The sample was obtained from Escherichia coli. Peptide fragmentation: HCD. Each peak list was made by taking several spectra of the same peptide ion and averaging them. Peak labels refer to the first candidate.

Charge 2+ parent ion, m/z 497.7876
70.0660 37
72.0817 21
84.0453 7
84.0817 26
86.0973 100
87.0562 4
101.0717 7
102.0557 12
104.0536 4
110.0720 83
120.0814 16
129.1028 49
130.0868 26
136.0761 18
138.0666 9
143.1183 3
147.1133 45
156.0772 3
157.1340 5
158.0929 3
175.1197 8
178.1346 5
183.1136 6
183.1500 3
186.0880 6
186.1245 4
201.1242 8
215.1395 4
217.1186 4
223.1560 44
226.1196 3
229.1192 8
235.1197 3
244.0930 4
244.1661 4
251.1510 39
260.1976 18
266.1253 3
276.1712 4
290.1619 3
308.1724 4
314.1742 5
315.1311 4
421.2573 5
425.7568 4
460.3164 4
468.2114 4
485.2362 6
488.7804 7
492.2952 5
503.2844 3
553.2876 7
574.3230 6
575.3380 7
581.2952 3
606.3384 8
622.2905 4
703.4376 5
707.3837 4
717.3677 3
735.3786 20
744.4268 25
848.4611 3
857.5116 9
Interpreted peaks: 147.1133: y1, 260.1976: y2, 503.2844: y4, 574.3230: y5, 744.4268: y7, 857.5116: y8, 251.1510: b2, 308.1724: b3, 421.2573: b4, 492.2952: b5, 606.3384: b6, 735.3786: b7, 848.4611: b8, 129.1028: y1-H2O, 130.0868: y1-NH3, 290.1619: b3-H2O, 717.3677: b7-H2O, 223.1560: a2, 707.3837: a7, 488.7804: parent-H2O^2+, 158.0929: internal-AN-CO, 186.0880: internal-AN, 244.0930: internal-NE, 315.1311: internal-ANE, 84.0453: imm(E-H2O), 84.0817: imm(K-NH3), 86.0973: imm(L/I), 87.0562: imm(N), 102.0557: imm(E), 110.0720: imm(H)
Assignment: HLGIANEIK, 0.99
Molecular formula: C44H75N13O13
Intensity explained: 71%